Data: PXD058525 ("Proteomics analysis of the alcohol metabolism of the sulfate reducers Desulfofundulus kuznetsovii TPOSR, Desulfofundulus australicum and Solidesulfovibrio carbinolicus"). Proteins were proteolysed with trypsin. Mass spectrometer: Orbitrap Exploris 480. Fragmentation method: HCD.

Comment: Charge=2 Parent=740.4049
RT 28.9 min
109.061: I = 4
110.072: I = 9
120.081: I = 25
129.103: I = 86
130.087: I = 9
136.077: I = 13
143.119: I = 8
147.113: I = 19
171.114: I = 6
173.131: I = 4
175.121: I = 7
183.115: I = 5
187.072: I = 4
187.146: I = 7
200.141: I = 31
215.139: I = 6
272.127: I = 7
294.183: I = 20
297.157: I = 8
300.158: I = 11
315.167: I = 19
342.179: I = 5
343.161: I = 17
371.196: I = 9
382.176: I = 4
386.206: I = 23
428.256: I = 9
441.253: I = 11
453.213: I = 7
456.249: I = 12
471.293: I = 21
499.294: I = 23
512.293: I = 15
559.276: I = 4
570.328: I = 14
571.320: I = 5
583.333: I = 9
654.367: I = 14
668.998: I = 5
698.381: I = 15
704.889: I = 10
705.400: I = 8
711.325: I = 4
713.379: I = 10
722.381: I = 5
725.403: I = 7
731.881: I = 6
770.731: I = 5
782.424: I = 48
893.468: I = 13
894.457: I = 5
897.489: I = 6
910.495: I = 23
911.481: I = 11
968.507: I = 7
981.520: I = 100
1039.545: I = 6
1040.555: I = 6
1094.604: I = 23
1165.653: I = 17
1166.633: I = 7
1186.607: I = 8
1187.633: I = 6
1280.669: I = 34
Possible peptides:
  AKDAIAQGAAAAFFK (almost certain, 99%)
PTMs: none | Elemental formula: C68H106N18O19 | Calculated monoisotopic mass: 1478.7882 Da | Share of listed intensity explained: 78% | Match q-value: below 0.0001 | Protein match: Anthranilate phosphoribosyltransferase (trpD, A0A4P6HNZ5) | Residues whose order the peaks leave open: none
Labelled peaks:
120.081: imm. F
129.103: y1-H2O
130.087: y1-NH3
147.113: y1
183.115: b2-NH3
187.072: int. DA
200.141: b2
294.183: y2
297.157: b3-H2O
300.158: int. DAI
315.167: b3
371.196: int. DAIA
386.206: b4
428.256: int. KDAI
441.253: y3
471.293: a5
499.294: b5
512.293: y4
570.328: b6
583.333: y5
654.367: y6
698.381: b7
704.889: y14(2+)
725.403: y7
731.881: precursor-NH3(2+)
782.424: y8
893.468: y9-NH3
897.489: b10
910.495: y9
968.507: b11
981.520: y10
1039.545: b12
1040.555: b12 isotope
1094.604: y11
1165.653: y12
1280.669: y13